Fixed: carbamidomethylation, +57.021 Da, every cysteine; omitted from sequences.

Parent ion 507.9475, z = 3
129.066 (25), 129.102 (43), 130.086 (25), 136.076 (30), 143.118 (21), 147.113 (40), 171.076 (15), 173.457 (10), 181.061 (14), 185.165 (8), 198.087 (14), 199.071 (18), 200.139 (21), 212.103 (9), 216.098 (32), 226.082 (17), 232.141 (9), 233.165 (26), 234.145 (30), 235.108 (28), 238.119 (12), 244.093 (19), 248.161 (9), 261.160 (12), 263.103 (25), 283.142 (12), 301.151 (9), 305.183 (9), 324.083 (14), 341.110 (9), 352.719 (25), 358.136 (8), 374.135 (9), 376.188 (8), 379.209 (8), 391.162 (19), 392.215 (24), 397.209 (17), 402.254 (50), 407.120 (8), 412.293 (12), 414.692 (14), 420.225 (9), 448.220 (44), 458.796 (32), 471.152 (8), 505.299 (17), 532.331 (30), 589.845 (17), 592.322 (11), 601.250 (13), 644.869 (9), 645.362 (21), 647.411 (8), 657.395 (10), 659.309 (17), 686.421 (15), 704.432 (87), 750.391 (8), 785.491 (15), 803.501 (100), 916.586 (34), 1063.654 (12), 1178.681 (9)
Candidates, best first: {"TNQDFIVGK[Methyl]ISGTK": 0.90}
Modifications: methylation on K9; Formula: C67H112N18O22; Monoisotopic mass: 1520.8199 Da; Mass error: +0.5 ppm; Cleavages seen: 12 of 13; Taxon: Fusobacterium nucleatum
Fragment annotation:
129.066 25 none
129.102 43 y1-H2O+
130.086 25 y1-NH3+
136.076 30 none
143.118 21 none
147.113 40 y1+
171.076 15 none
173.457 10 none
181.061 14 none
185.165 8 none
198.087 14 b2-H2O+
199.071 18 b2-NH3+
200.139 21 int GK[Methyl]
212.103 9 none
216.098 32 b2+
226.082 17 none
232.141 9 none
233.165 26 int FI-CO
234.145 30 none
235.108 28 int DF-CO
238.119 12 none
244.093 19 int QD
248.161 9 y2+
261.160 12 int FI
263.103 25 int DF
283.142 12 none
301.151 9 none
305.183 9 y3+
324.083 14 none
341.110 9 none
352.719 25 y7++
358.136 8 int NQD
374.135 9 none
376.188 8 int DFI
379.209 8 none
391.162 19 int QDF
392.215 24 y4+
397.209 17 none
402.254 50 y8++
407.120 8 none
412.293 12 int IVGK[Methyl]
414.692 14 none
420.225 9 none
448.220 44 none
458.796 32 y9++
471.152 8 none
505.299 17 y5+
532.331 30 y10++
589.845 17 y11++
592.322 11 none
601.250 13 none
644.869 9 y12-H2O++
645.362 21 y12-NH3++
647.411 8 y6+
657.395 10 none
659.309 17 none
686.421 15 y7-H2O+
704.432 87 y7+
750.391 8 none
785.491 15 y8-H2O+
803.501 100 y8+
916.586 34 y9+
1063.654 12 y10+
1178.681 9 y11+

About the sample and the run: The sample is from Fusobacterium nucleatum subsp. nucleatum ATCC 23726. Recorded for this sample: strain: ATCC 23726; material: cells; genome: NZ_CP028109.1. Protease used: trypsin. The spectra come from Orbitrap Fusion, and fragmentation was by HCD.